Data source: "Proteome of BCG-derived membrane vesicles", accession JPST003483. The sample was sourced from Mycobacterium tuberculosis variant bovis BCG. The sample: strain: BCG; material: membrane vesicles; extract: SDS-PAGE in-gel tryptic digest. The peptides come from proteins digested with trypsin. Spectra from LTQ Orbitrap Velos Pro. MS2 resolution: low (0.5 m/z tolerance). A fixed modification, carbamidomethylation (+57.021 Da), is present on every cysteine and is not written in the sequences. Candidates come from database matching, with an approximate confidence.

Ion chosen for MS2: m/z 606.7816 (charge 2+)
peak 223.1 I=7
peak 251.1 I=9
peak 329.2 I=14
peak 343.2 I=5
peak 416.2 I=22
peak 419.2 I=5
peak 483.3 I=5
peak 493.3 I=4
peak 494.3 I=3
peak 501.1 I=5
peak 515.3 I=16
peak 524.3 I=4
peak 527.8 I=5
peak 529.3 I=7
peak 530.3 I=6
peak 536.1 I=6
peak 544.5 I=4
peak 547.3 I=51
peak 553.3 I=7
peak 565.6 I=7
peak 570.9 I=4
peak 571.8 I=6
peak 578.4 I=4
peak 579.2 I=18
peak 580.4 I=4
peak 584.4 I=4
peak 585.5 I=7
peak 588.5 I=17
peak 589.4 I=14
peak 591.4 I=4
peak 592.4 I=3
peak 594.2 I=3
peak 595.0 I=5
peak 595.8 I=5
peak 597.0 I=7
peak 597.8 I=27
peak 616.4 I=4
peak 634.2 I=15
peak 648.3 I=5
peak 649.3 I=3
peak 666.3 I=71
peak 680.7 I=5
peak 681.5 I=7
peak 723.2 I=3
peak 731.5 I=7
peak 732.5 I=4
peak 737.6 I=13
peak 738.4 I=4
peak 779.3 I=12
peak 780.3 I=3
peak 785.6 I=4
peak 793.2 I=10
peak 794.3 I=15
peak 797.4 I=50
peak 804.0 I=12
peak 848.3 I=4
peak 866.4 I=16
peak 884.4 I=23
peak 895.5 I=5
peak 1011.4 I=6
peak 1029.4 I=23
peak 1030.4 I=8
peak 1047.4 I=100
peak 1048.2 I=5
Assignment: LGFTQSYSYF (99%)
Backbone bonds with an ion: 7 of 9
Protein: Alpha-1,4-glucan:maltose-1-phosphate maltosyltransferase (glgE, P9WQ17)
Position in protein: 461-470
Protein's organism: Mycobacterium tuberculosis
Neutral mass: 1211.549 Da
Peptide ends: one end was not made by the enzyme
Identified fragments: 329.2 [y2]; 416.2 [y3]; 419.2 [b4]; 529.3 [b5-H2O]; 547.3 [b5]; 579.2 [y4]; 580.4 [y4 M+1]; 597.8 [precursor-H2O++]; 616.4 [b6-H2O]; 634.2 [b6]; 648.3 [y5-H2O]; 666.3 [y5]; 779.3 [b7-H2O]; 794.3 [y6]; 797.4 [b7]; 866.4 [b8-H2O]; 884.4 [b8]; 895.5 [y7]; 1029.4 [b9-H2O]; 1047.4 [b9]; 1048.2 [b9 M+1]